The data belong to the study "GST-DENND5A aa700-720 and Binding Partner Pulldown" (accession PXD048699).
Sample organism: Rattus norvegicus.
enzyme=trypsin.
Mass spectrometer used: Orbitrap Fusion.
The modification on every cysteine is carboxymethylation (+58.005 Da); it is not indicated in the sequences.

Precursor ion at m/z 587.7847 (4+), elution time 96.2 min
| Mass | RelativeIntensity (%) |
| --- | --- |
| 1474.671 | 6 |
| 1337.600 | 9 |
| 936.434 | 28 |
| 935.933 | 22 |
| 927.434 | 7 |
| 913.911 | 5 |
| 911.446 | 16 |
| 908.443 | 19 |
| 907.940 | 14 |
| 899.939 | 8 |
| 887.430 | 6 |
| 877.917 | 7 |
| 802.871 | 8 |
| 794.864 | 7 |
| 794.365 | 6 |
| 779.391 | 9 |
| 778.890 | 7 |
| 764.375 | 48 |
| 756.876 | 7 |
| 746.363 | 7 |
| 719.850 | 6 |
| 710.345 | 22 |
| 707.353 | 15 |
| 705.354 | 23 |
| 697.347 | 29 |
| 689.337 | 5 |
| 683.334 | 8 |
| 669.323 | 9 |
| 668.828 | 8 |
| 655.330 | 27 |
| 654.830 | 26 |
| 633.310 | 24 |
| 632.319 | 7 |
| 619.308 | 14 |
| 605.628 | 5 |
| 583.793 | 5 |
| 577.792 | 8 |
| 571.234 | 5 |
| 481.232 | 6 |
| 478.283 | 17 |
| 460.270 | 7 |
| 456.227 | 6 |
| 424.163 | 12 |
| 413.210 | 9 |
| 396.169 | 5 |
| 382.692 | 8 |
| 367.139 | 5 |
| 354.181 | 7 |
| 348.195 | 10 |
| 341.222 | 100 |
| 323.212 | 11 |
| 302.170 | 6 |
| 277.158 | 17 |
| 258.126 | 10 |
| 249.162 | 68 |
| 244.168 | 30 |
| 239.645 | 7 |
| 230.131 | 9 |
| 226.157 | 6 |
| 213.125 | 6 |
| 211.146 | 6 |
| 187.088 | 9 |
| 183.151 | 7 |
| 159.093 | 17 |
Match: unknown
Measured neutral mass: 2347.110 Da